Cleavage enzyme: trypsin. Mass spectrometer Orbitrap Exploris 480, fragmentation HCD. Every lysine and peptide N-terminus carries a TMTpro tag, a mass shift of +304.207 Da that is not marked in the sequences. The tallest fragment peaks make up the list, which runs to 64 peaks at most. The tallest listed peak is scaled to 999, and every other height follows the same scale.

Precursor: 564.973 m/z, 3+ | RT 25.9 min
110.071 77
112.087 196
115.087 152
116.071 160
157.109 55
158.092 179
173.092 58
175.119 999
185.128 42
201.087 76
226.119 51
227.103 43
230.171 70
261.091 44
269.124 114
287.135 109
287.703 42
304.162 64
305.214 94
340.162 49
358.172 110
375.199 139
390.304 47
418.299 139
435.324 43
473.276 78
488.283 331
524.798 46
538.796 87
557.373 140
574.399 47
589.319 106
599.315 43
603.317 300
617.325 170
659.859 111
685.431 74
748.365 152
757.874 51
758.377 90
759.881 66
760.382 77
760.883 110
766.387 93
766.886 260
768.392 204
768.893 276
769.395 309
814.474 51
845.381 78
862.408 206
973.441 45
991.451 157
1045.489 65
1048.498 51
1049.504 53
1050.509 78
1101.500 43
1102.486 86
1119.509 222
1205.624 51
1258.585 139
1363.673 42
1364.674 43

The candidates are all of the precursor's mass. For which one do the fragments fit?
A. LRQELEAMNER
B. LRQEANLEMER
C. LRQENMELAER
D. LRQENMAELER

It is C, LRQENMELAER. Matched b and y ion counts: 8 for A, 8 for B, 17 for C and 12 for D.

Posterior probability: 99%
Peak labels: y1 175.119 | y4 488.283 | b7(2+) 603.317 | y9 1119.509 | y7 862.408 | Imm-R-NH3 112.087 | y1-NH3 158.092 | y5 617.325 | y8 991.451 | y6 748.365 | b2-NH3 557.373 | b1 418.299 | y3 375.199 | y10-NH3 1258.585 | b8(2+) 659.859 | y3-NH3 358.172 | y2-NH3 287.135 | tag ion 305.214 | b6(2+) 538.796 | y9-NH3 1102.486 | y7-NH3 845.381 | b5(2+) 473.276 | internal AE 201.087 | b3-NH3 685.431 | y2 304.162 | internal AE-CO 173.092 | y1-H2O 157.109 | b4-NH3 814.474 | b7 1205.624 | a1 390.304 | b2 574.399 | y8-H2O 973.441 | internal ME 261.091 | y9-H2O 1101.500 | y5-H2O 599.315 | internal LA 185.128 | b2(2+) 287.703